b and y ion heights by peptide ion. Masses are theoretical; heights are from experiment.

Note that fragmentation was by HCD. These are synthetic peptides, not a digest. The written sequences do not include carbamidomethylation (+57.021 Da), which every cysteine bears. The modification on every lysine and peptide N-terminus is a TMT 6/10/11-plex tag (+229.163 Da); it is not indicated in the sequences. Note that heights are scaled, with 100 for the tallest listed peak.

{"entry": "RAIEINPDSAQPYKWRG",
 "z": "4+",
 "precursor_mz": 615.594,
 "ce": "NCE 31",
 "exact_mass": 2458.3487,
 "mass_to_charge": [463.785,767.404,569.825,661.364,350.221],
 "h": [100,100,67,67,33],
 "annotation": ["b(6)++","y(11)++","b(8)++","y(9)++","b(4)++"]}

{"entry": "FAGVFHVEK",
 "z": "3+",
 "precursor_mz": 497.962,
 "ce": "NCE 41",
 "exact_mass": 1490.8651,
 "mass_to_charge": [604.366,505.297,751.434,376.276,448.276,377.239,371.226,741.446,444.750,888.493],
 "h": [100,93,40,24,12,10,6,6,4,3],
 "annotation": ["b(4)+","b(3)+","b(5)+","y(1)+","b(2)+","b(1)+","y(4)++","y(4)+","b(6)++","b(6)+"]}

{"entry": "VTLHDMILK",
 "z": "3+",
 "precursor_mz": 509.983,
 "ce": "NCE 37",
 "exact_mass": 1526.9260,
 "mass_to_charge": [398.232,489.360,543.370,376.276,430.286,340.718,602.444,733.484,848.511,463.752,329.239,795.456,680.429,520.294],
 "h": [100,54,47,34,23,20,17,11,8,7,5,3,2,1],
 "annotation": ["b(5)++","y(2)+","b(3)+","y(1)+","b(2)+","b(4)++","y(3)+","y(4)+","y(5)+","b(6)++","b(1)+","b(5)+","b(4)+","b(7)++"]}

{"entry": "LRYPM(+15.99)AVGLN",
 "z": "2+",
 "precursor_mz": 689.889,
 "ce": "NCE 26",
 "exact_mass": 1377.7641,
 "mass_to_charge": [623.863,538.810,567.321,1076.612,133.061,489.276,662.419,1133.634,1246.718,246.145,303.166,499.355,717.360,1036.524,343.254,977.544,402.235,453.757,880.423],
 "h": [100,37,30,18,16,8,8,7,7,6,6,6,6,6,4,4,3,3,3],
 "annotation": ["b(9)++","b(7)++","b(8)++","b(7)+","y(1)+","b(6)++","b(3)+","b(8)+","b(9)+","y(2)+","y(3)+","b(2)+","y(7)+","y(9)+","b(1)+","b(6)+","y(4)+","b(5)++","y(8)+"]}

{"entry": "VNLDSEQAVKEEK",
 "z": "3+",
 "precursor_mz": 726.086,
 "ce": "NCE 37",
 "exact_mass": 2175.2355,
 "mass_to_charge": [671.393,753.432,329.239,376.276,443.282,924.509,634.361,505.318,887.467,645.395,496.313,545.847,836.470,991.619,1015.526,1086.563,556.366,581.366,758.425,771.948,810.946,867.488,900.991,1185.631,709.916,1090.687,1161.724],
 "h": [100,83,61,56,50,50,44,39,39,33,28,28,28,28,28,28,22,22,22,22,22,17,17,17,11,11,11],
 "annotation": ["b(4)+","y(9)++","b(1)+","y(1)+","b(2)+","y(12)++","y(3)+","y(2)+","b(6)+","y(7)++","y(4)++","y(5)++","b(11)++","y(4)+","b(7)+","b(8)+","b(3)+","y(6)++","b(5)+","b(10)++","y(10)++","y(11)++","b(12)++","b(9)+","y(8)++","y(5)+","y(6)+"]}

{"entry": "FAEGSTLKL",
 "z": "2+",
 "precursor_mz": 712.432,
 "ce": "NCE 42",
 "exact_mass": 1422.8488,
 "mass_to_charge": [377.239,489.360,577.318,448.276,822.419,847.545,721.372,602.444,634.340,935.504,1047.625,703.492,132.102,646.884,976.588,790.524],
 "h": [100,70,58,56,39,34,30,25,23,22,21,18,16,16,14,10],
 "annotation": ["b(1)+","y(2)+","b(3)+","b(2)+","b(6)+","y(6)+","b(5)+","y(3)+","b(4)+","b(7)+","y(8)+","y(4)+","y(1)+","b(8)++","y(7)+","y(5)+"]}

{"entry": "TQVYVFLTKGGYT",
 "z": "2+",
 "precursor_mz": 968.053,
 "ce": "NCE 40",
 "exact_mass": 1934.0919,
 "mass_to_charge": [459.276,721.408,558.345,331.218,820.477,967.545,968.561,754.430,855.477,1115.630,1080.629,1214.698,1377.762,798.482,769.971,826.992,1181.677,1476.830,1604.889],
 "h": [100,70,68,52,42,26,24,18,15,10,9,5,5,4,3,3,3,2,1],
 "annotation": ["b(2)+","b(4)+","b(3)+","b(1)+","b(5)+","b(6)+","y(7)+","y(5)+","y(6)+","y(8)+","b(7)+","y(9)+","y(10)+","b(10)++","b(9)++","b(11)++","b(8)+","y(11)+","y(12)+"]}

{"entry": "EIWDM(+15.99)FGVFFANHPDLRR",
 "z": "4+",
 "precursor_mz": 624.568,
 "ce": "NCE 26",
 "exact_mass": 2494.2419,
 "mass_to_charge": [714.878,636.833,788.413,686.368,563.299,773.403,920.439,472.297,658.376,489.765,861.930,424.891,574.956,919.444,1124.528,222.656,444.304,525.944,175.119,359.213,454.246,613.298,1067.507,1223.597,457.914,476.921,656.384],
 "h": [100,90,48,29,28,27,27,22,14,11,7,6,5,5,5,4,4,4,3,3,3,3,2,2,1,1,1],
 "annotation": ["y(12)++","y(10)++","y(13)++","y(11)++","y(9)++","b(4)+","b(5)+","b(2)+","b(3)+","y(8)++","y(14)++","y(10)+++","y(14)+++","y(15)++","b(7)+","y(3)++","y(3)+","y(13)+++","y(1)+","b(1)+","y(7)++","y(15)+++","b(6)+","b(8)+","y(11)+++","y(12)+++","y(5)+"]}

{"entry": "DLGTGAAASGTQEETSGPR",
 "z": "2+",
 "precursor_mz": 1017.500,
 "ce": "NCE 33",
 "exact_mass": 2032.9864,
 "mass_to_charge": [345.197,458.281,744.409,815.446,886.483,1418.651,616.350,1148.518,673.372,515.303,1290.592,517.273,1219.555,1576.720,646.315,1519.698,973.515,1061.486,1689.804,1388.686,329.193,272.172,775.358,1131.584,1259.643,1361.629,416.225,1030.537,175.119,903.417],
 "h": [100,49,49,42,40,34,33,32,31,30,28,27,25,25,22,17,16,15,13,11,9,8,8,8,8,8,7,7,6,6],
 "annotation": ["b(1)+","b(2)+","b(6)+","b(7)+","b(8)+","y(15)+","b(4)+","y(11)+","b(5)+","b(3)+","y(13)+","y(5)+","y(12)+","y(17)+","y(6)+","y(16)+","b(9)+","y(10)+","y(18)+","b(13)+","y(3)+","y(2)+","y(7)+","b(11)+","b(12)+","y(14)+","y(4)+","b(10)+","y(1)+","y(8)+"]}

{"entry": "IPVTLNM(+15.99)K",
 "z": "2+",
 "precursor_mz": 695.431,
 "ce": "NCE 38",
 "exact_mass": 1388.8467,
 "mass_to_charge": [343.254,376.276,1047.607,539.375,637.354,640.423,851.486,440.307,524.307,753.507,523.311,750.438,867.550,950.554],
 "h": [100,14,11,5,5,5,4,3,3,3,2,2,2,2],
 "annotation": ["b(1)+","y(1)+","y(7)+","b(3)+","y(3)+","b(4)+","y(5)+","b(2)+","y(7)++","b(5)+","y(2)+","y(4)+","b(6)+","y(6)+"]}

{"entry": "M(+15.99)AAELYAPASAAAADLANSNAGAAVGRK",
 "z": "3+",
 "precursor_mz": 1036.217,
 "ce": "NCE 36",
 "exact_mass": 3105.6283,
 "mass_to_charge": [995.507,1056.572,729.423,924.470,761.406,1273.717,1344.755,1092.090,648.322,1457.839,1159.674,887.562,1173.622,1572.865,1643.903,1072.642,377.206,589.398,1714.940,958.600,376.276,672.881,857.974,893.492,519.280,637.362,759.504,786.936,822.455,1230.164,580.341,929.011,448.243,1330.204,1785.977,444.285,688.467,479.803,1163.597,1294.685,295.203,1321.666,344.737,536.825,1008.045,1649.804,380.256,1250.629,1392.703,532.377,1463.740,1857.014,1944.046,415.774],
 "h": [100,78,64,41,39,39,37,33,25,24,23,21,20,20,18,17,14,14,14,13,12,12,12,12,11,10,10,10,10,10,9,9,8,8,8,7,7,6,6,6,5,5,4,4,4,4,3,3,3,2,2,2,2,1],
 "annotation": ["b(7)+","y(21)++","y(13)++","b(6)+","b(5)+","y(11)+","y(12)+","y(22)++","b(4)+","y(13)+","y(10)+","y(7)+","y(23)++","y(14)+","y(15)+","y(9)+","b(1)+","y(3)+","y(16)+","y(8)+","y(1)+","y(12)++","y(16)++","y(17)++","b(3)+","y(11)++","y(5)+","y(14)++","y(15)++","y(24)++","y(10)++","y(18)++","b(2)+","y(26)++","y(17)+","y(7)++","y(4)+","y(8)++","b(9)+","y(25)++","y(3)++","b(11)+","y(4)++","y(9)++","y(20)++","b(15)+","y(5)++","b(10)+","b(12)+","y(2)+","b(13)+","y(18)+","y(19)+","y(6)++"]}

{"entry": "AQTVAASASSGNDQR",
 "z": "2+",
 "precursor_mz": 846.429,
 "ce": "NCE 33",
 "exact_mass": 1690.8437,
 "mass_to_charge": [303.178,700.419,1389.681,530.314,629.382,301.207,429.266,1063.476,771.456,175.119,858.488,921.402,992.439,1263.592,929.525,1162.545,1391.651,834.370,1016.557,418.204,589.269,763.333,1274.654,1517.739],
 "h": [100,27,27,25,24,22,21,20,17,16,14,14,13,12,10,10,9,7,6,2,2,2,2,2],
 "annotation": ["y(2)+","b(5)+","b(13)+","b(3)+","b(4)+","b(1)+","b(2)+","y(11)+","b(6)+","y(1)+","b(7)+","y(9)+","y(10)+","y(13)+","b(8)+","y(12)+","y(14)+","y(8)+","b(9)+","y(3)+","y(5)+","y(7)+","b(12)+","b(14)+"]}

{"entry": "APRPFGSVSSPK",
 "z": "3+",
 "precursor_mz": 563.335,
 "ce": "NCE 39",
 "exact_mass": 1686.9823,
 "mass_to_charge": [473.328,647.393,301.207,694.398,560.361,237.168,277.684,376.276,564.822,608.338,471.772,746.461,1134.636,1215.668,890.514,521.306,554.361,833.493,567.821,1128.636,280.684,399.745,428.256,656.864,942.536,1041.604],
 "h": [100,49,31,27,25,22,22,22,15,15,11,10,10,10,9,6,6,6,4,4,3,3,3,3,2,2],
 "annotation": ["y(2)+","y(4)+","b(1)+","y(11)++","y(3)+","y(2)++","b(3)++","y(1)+","b(9)++","b(10)++","b(7)++","y(5)+","y(9)+","b(10)+","y(7)+","b(8)++","b(3)+","y(6)+","y(9)++","b(9)+","y(3)++","b(5)++","b(6)++","b(11)++","b(7)+","b(8)+"]}

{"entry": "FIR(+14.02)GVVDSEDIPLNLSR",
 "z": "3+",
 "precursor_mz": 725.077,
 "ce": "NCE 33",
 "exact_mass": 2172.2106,
 "mass_to_charge": [515.816,681.367,699.415,737.909,812.499,350.211,1143.600,175.119,623.853,458.303,489.278,330.723,927.526,262.151,408.768,559.332,602.362,842.977,899.999,1361.726,359.234,375.235,377.239,786.435,1258.627,406.753,490.323,956.541,1000.057,1056.568],
 "h": [100,91,43,30,19,17,14,10,9,5,5,4,4,3,3,3,3,3,3,3,2,2,2,2,2,1,1,1,1,1],
 "annotation": ["b(7)++","b(10)++","y(6)+","b(11)++","y(7)+","y(6)++","y(10)+","y(1)+","b(9)++","b(6)++","y(4)+","b(3)++","y(8)+","y(2)+","b(5)++","b(8)++","y(5)+","b(13)++","b(14)++","b(10)+","b(4)++","y(3)+","b(1)+","b(12)++","y(11)+","y(7)++","b(2)+","b(15)++","b(16)++","y(9)+"]}